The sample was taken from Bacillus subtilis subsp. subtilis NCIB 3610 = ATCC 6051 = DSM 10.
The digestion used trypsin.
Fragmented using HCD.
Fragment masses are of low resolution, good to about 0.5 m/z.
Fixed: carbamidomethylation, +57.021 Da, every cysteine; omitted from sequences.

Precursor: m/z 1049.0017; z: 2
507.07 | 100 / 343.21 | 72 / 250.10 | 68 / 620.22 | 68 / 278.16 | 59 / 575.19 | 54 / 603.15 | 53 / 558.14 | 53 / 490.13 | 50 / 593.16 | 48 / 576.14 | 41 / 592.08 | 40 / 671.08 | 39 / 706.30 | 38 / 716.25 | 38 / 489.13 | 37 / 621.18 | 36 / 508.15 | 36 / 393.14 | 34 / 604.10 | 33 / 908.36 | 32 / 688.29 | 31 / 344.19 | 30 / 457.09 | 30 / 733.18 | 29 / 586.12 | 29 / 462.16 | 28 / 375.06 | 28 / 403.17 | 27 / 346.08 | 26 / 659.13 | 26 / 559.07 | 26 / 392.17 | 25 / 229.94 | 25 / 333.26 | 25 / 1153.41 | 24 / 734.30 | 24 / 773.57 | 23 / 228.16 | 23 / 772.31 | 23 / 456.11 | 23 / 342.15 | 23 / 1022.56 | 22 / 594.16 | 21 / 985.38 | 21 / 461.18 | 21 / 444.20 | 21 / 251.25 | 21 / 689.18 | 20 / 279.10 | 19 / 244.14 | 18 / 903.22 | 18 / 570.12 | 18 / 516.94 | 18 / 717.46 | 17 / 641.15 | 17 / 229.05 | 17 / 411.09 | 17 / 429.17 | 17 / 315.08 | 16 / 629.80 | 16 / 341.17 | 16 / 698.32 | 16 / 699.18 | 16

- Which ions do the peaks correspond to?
  y2-H2O 228.16
a2 250.10
b2 278.16
y3-H2O 315.08
y3 333.26
b3-NH3 375.06
b3 392.17
y4-H2O 444.20
y4 462.16
b4-H2O 489.13
b4-NH3 490.13
b4 507.07
b4 iso1 508.15
y5 593.16
y5 iso1 594.16
b5-NH3 603.15
b5 620.22
b5 iso1 621.18
y6 706.30
b6-NH3 716.25
b6 733.18
y8 908.36

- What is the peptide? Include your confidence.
  1. NYNDLLPDMLSDLMESVK: 0.99